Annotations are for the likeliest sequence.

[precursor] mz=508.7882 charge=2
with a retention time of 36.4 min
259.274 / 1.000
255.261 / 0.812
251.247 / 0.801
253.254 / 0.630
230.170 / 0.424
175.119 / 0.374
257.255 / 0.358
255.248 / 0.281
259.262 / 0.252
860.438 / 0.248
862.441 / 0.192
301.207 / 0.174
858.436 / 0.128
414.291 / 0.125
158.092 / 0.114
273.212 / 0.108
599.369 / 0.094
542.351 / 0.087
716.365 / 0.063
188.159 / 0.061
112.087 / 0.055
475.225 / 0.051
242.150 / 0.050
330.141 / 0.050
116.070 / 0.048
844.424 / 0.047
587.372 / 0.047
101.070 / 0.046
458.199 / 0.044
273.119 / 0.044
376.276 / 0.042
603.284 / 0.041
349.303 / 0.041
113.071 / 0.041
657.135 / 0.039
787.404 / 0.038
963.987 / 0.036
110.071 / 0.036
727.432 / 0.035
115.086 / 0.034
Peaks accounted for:
- immonium Q, 101.070
- immonium R-NH3, 112.087
- y1-NH3, 158.092
- y1, 175.119
- cleaved tag, 230.170
- y2-NH3, 273.119
- a1, 273.212
- b1, 301.207
- y3-NH3, 330.141
- b2, 414.291
- y5-NH3, 458.199
- y5, 475.225
- b3, 542.351
- b4, 599.369
- y6, 603.284
- y7, 716.365
- b6, 727.432
Candidate: (tmt)-ALQGAGDR
ID confidence: high
Modified residues: a TMT 6/10/11-plex tag on the N-terminus
Error: +0.5 ppm
Intensity explained: 27%
Backbone bonds with an ion: 6 of 7
Protein: Golgi apparatus protein 1 (MGAL_10B091160, A0A8B6HJY5)
Position in protein: 1027-1034
Taxon: Mytilus galloprovincialis
Observed mass: 1015.562 Da
Order taken from the database: A5-G6

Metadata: Taxonomy: Mytilus galloprovincialis. Hemolymph pools centrifuged into hemocytes and serum; urea/thiourea/CHAPS lysis, acetone precipitation, TCEP/IAA, trypsin digestion; TMT-10plex labelling (5 control, 5 infected), high-pH reversed-phase fractionation into 8 fractions; nanoLC-MS/MS on LTQ-Orbitrap Elite. Recorded for this sample: run type: fraction series; material: hemocytes; tmt mix: 5 control and 5 Vibrio splendidus infected pools; fraction: high pH fraction 3. Protein digestion was performed with trypsin. Data were collected on LTQ Orbitrap Elite.